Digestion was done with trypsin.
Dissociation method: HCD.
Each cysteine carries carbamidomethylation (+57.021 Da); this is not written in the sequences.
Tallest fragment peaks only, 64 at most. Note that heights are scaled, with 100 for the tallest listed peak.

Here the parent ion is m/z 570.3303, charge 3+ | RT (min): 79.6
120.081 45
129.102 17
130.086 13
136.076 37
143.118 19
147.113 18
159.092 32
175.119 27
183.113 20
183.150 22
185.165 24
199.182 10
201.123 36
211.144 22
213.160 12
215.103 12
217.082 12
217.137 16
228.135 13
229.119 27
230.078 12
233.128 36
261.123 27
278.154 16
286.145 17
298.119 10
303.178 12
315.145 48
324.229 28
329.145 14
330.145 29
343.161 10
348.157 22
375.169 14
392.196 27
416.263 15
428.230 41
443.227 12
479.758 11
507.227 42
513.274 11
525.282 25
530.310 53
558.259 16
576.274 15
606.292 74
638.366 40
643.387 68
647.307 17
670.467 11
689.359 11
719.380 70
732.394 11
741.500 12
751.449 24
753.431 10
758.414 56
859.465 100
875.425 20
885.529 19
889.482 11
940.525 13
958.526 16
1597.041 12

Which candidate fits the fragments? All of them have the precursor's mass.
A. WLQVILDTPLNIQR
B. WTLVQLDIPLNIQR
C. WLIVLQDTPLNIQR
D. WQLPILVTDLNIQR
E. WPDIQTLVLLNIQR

Answer: D
Matched b and y ions by option: 6 for A, 5 for B, 5 for C, 13 for D and 5 for E.

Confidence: near certain, 99%
Peak identities: 159.092 = immonium W; 175.119 = y_1; 298.119 = b_2-NH3; 303.178 = y_2; 315.145 = b_2; 324.229 = int. LPI; 343.161 = int. DLN; 416.263 = y_3; 428.230 = b_3; 513.274 = y_4-NH3; 525.282 = b_4; 530.310 = y_4; 638.366 = b_5; 643.387 = y_5; 751.449 = b_6; 753.431 = y_13-NH3(2+); 758.414 = y_6; 859.465 = y_7; 940.525 = y_8-H2O; 958.526 = y_8
Probably co-isolated: IDPYSLEGILVDNMK, 3+, precursor 569.63. Ions: 147.113 = y_1; 229.119 = b_2; 278.154 = y_2; 392.196 = y_3; 507.227 = y_4; 606.292 = y_5; 719.380 = y_6; 889.482 = y_8